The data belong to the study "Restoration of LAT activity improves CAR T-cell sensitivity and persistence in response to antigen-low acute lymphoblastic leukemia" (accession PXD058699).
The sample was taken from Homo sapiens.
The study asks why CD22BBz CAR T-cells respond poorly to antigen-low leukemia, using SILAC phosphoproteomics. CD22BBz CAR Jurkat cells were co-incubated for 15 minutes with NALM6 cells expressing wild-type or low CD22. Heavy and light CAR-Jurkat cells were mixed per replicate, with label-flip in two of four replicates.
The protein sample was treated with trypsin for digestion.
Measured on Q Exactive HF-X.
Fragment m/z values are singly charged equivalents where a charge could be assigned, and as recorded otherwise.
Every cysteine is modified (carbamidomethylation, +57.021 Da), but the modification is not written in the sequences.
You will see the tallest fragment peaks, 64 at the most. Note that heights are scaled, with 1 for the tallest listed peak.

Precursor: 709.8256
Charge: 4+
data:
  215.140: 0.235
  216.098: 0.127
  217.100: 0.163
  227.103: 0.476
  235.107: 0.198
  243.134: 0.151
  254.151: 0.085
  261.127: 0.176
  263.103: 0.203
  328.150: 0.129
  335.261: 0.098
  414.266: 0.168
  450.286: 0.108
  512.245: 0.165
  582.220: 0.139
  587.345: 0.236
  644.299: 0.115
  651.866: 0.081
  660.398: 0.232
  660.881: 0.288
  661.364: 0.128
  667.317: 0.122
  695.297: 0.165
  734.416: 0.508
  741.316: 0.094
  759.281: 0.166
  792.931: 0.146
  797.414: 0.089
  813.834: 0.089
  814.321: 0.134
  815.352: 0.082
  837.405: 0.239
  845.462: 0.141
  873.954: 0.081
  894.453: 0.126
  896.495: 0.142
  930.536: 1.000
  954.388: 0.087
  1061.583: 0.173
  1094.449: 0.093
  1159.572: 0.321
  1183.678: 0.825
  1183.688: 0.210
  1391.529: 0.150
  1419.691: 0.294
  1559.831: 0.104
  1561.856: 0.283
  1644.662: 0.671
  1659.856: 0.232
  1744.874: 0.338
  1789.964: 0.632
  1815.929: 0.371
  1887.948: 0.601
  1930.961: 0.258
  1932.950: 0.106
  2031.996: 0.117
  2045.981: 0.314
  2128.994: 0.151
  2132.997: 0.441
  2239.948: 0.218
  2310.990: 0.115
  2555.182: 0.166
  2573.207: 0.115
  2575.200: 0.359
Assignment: FDPETNSDDACTYHPGVPVFHDALK(+4) (99%)
Modifications: a SILAC label on K25
Formula: C125H174[2H]4N32O42S
Theoretical neutral mass: 2835.2748 Da
Error: -0.5 ppm
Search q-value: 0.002
Protein match: Cysteine and histidine-rich domain-containing protein 1 (CHORDC1, Q9UHD1)
Protein's organism: Homo sapiens
Interpreted peaks: [(930.536, "y8"), (1183.678, "y11"), (734.416, "y6"), (2132.997, "y19"), (1815.929, "y16"), (1744.874, "y15"), (2045.981, "y18"), (660.881, "y12++"), (1930.961, "y17"), (587.345, "y5"), (263.103, "b2"), (235.107, "a2"), (792.931, "y14++"), (328.150, "int. PET"), (667.317, "int. PVFHDA"), (644.299, "y23++++"), (450.286, "y4"), (335.261, "y3"), (254.151, "int. PGV"), (651.866, "y12-H2O++")]